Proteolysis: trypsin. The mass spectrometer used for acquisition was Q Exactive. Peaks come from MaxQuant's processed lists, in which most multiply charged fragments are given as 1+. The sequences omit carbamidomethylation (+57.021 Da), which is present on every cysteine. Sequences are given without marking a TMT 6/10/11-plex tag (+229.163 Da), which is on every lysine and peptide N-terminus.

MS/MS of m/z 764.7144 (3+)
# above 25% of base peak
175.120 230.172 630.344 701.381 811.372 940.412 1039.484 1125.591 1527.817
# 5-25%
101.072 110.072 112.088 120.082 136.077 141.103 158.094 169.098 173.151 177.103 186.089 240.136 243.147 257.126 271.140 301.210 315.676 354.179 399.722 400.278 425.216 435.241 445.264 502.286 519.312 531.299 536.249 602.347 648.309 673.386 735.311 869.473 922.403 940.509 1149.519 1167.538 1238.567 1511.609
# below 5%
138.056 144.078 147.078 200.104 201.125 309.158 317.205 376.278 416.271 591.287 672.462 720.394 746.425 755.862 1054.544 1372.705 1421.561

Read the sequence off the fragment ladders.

The precursor sits at m/z 764.7144 with charge 3+, so the neutral mass is 2291.121 Da.

y series, read from the C-terminus, beginning at water plus a proton (19.018):
y1 175.120: +156.102 = R
y? 591.287: +416.167 = a stretch of undetermined residues
y? 648.309: +57.022 = G
y? 811.372: +163.063 = Y
y? 940.412: +129.040 = E
y? 1039.484: +99.072 = V
y? 1167.538: +128.054 = Q
Gap between the last y ion and the whole peptide (MH+): 1124.59 = a stretch of undetermined residues

Stepping through the b ions from the N-terminus, beginning from a proton (1.007):
b1 317.205: +316.198 = S with the terminal +229.16
b? 445.264: +128.059 = perhaps Q, or A + G (order unknown)
b? 502.286: +57.022 = G
b? 630.344: +128.058 = Q
b? 701.381: +71.037 = A
b? 869.473: +168.092 = perhaps A + P (order unknown)
b? 940.509: +71.036 = A
b? 1054.544: +114.035 = N
b? 1125.591: +71.047 = A

What the steps support is S<gap 128.059>GQA<gap 168.092>ANAQVEYG<gap 416.167>R; they leave the rest open.

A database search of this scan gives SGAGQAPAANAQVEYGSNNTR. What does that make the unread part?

Gap 128.059 -> GA (128.059)
Gap 168.092 -> PA (168.090)
Gap 416.167 -> SNNT (416.166)
Its calculated mass is 2291.109 Da, and the precursor gives 2291.121.

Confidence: 99%
Assignments: 101.072 immonium Q | 112.088 immonium R-NH3 | 136.077 immonium Y | 141.103 internal AP-CO | 158.094 y1-NH3 | 169.098 internal AP | 175.120 y1 | 186.089 internal GQ | 200.104 internal QA | 230.172 cleaved tag | 240.136 internal APA | 257.126 internal AGQ | 317.205 b1 | 354.179 internal GQAP | 425.216 internal PAANA | 445.264 b3 | 502.286 b4 | 591.287 y5 | 602.347 a5 | 630.344 b5 | 648.309 y6 | 673.386 a6 | 701.381 b6 | 811.372 y7 | 869.473 b8 | 922.403 y8-H2O | 940.412 y8 | 940.509 b9 | 1039.484 y9 | 1054.544 b10 | 1125.591 b11 | 1167.538 y10